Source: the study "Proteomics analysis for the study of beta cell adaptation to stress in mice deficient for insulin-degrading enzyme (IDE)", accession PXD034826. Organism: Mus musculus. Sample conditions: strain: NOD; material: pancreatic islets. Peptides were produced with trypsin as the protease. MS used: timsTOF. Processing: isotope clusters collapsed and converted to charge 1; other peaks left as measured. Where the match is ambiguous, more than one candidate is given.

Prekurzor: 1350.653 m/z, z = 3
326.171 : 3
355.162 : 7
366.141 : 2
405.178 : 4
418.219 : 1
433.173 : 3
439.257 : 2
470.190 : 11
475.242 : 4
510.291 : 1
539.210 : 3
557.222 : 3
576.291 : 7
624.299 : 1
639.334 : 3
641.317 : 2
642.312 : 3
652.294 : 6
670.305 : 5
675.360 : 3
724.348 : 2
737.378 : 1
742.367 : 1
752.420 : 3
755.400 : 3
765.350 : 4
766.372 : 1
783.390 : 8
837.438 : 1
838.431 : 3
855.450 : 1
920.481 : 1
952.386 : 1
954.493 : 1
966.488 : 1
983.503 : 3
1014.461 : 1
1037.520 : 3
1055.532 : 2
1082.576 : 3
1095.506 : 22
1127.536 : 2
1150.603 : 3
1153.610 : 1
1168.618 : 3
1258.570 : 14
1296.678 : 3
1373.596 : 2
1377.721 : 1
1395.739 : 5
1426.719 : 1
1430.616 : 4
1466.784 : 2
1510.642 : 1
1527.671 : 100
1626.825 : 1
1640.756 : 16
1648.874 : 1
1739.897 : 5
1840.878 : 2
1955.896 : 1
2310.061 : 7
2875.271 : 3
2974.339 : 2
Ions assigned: {"418.219": "y3", "475.242": "y4", "576.291": "y5", "675.360": "y6", "838.431": "y7", "1095.506": "y9", "1258.570": "y10", "1373.596": "y11", "1430.616": "y12", "1527.671": "y13", "1640.756": "y14", "1840.878": "y16", "1955.896": "y17", "2310.061": "y20", "510.291": "b5", "639.334": "b6", "752.420": "b7", "954.493": "b9", "1055.532": "b10", "1168.618": "b11", "1296.678": "b12", "1395.739": "b13", "1466.784": "b14", "1626.825": "b15", "1739.897": "b16", "1510.642": "y13-NH3", "1037.520": "b10-H2O", "1150.603": "b11-H2O", "1377.721": "b13-H2O", "326.171": "EPV internal", "355.162": "PEQ internal", "433.173": "PGDY internal", "439.257": "PVEL internal", "470.190": "PEQD internal", "557.222": "PEQDS internal", "641.317": "PVELSD internal", "670.305": "PEQDSL internal"}
Candidate: LAEPVELSDTIQVAC(+57.02)IPEQDSLLPGDYPC(+57.02)YVTGWGR via the M+1 peak
Confidence in the match: 99%
Mods: carbamidomethylation on C15 and carbamidomethylation on C29
Formula: C179H274N44O59S2
Explained intensity: 81%
Backbone bonds with an ion: 24 of 35
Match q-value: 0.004
From protein: Chymotrypsin-C (Ctrc, Q3SYP2)
Protein's organism: Mus musculus